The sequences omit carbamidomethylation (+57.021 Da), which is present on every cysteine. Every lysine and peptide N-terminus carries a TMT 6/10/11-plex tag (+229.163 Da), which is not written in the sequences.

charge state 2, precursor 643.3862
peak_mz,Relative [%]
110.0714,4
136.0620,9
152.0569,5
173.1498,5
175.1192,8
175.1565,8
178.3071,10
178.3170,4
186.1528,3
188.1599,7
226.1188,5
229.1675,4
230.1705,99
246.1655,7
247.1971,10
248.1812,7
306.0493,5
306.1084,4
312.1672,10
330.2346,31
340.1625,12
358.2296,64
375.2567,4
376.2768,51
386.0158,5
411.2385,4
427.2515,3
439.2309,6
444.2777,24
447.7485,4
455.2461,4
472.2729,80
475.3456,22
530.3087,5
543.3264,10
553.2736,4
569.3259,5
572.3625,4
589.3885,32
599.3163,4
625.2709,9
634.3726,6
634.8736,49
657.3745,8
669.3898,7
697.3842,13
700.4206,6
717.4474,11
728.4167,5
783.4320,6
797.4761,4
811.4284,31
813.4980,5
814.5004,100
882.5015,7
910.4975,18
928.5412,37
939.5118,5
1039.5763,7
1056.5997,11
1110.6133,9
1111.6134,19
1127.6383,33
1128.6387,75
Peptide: QNPQNVK (confidence 99%)
Chemical formula: C50[13C]8H98N14[15N]2O16 | Monoisotopic mass: 1284.7556 Da | Explained intensity: 68% | Backbone bonds with an ion: 6 of 6 | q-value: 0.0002 | Observed mass: 1284.758 Da | Order taken from the database: none
Peak identities: int(PQ) at 226.1188 | cleaved tag at 230.1705 | a1 at 330.2346 | int(NPQ) at 340.1625 | b1 at 358.2296 | y1 at 376.2768 | int(PQNV) at 439.2309 | a2 at 444.2777 | b2-NH3 at 455.2461 | b2 at 472.2729 | y2 at 475.3456 | b3 at 569.3259 | y3-NH3 at 572.3625 | y3 at 589.3885 | precursor-NH3^2 at 634.8736 | a4 at 669.3898 | b4 at 697.3842 | y4-NH3 at 700.4206 | y4 at 717.4474 | a5 at 783.4320 | y5-NH3 at 797.4761 | b5 at 811.4284 | y5 at 814.5004 | a6 at 882.5015 | b6 at 910.4975 | y6 at 928.5412

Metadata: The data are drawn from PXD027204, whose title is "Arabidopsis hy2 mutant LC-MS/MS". Sample: Arabidopsis thaliana. Recorded for this sample: strain: Col-4; material: seedlings; genotype: wild type; medium: half-strength Murashige and Skoog, 1% sucrose, agar; fraction: 5. Peptides were produced with trypsin as the protease. MS2 spectra: HCD, acquired on Orbitrap Fusion Lumos.